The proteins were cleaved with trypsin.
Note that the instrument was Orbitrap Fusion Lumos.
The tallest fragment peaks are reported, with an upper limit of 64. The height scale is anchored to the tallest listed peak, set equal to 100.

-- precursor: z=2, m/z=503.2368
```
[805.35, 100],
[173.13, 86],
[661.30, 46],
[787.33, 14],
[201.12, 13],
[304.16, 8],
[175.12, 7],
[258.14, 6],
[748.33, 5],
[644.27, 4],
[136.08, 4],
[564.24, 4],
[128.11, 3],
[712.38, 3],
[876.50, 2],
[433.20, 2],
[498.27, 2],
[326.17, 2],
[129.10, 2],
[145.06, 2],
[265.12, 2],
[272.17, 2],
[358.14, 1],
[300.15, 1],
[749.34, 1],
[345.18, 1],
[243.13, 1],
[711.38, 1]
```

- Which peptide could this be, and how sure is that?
  SIGSPMEER, probability 99%

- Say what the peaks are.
  145.06 int. GS; 173.13 a2; 175.12 y1; 201.12 b2; 258.14 b3; 304.16 y2; 345.18 b4; 358.14 int. PME; 433.20 y3; 564.24 y4; 644.27 y5-NH3; 661.30 y5; 748.33 y6; 787.33 y7-H2O; 805.35 y7

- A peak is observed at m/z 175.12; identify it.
  Peak at m/z 175.12, assigned y1: the last residue (R), charge 1+.

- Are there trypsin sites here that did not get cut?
  Zero missed sites.

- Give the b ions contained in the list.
  b2, b3 and b4.